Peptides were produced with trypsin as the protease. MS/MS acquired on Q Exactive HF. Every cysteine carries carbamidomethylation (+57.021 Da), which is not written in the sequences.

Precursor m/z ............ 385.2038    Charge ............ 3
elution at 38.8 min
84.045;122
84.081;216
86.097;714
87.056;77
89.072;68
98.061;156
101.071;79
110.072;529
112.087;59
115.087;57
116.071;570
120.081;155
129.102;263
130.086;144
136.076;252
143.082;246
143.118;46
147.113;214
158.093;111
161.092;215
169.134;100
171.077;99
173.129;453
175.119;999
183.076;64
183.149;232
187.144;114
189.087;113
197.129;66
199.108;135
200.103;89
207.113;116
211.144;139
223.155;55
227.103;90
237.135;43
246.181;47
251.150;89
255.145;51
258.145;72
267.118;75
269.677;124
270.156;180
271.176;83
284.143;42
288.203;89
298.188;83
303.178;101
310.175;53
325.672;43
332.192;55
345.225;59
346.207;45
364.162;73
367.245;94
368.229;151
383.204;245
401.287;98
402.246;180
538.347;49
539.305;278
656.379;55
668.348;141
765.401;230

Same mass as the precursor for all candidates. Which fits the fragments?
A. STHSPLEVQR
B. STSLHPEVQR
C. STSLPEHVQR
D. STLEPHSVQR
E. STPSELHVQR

Result: C, STSLPEHVQR.

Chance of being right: 99%
What each peak is:
84.05	imm(E-H2O)
86.10	imm(L/I)
101.07	imm(Q)
110.07	imm(H)
112.09	imm(R-NH3)
158.09	y1-NH3
161.09	a2
171.08	b2-H2O
175.12	y1
183.15	int LP-CO
189.09	b2
199.11	int PE-CO
211.14	int LP
227.10	int PE
237.14	int HV
270.16	y4 2+
303.18	y2
325.67	y5-H2O 2+
364.16	int PEH
383.20	y6 2+
402.25	y3
539.31	y4
668.35	y5
765.40	y6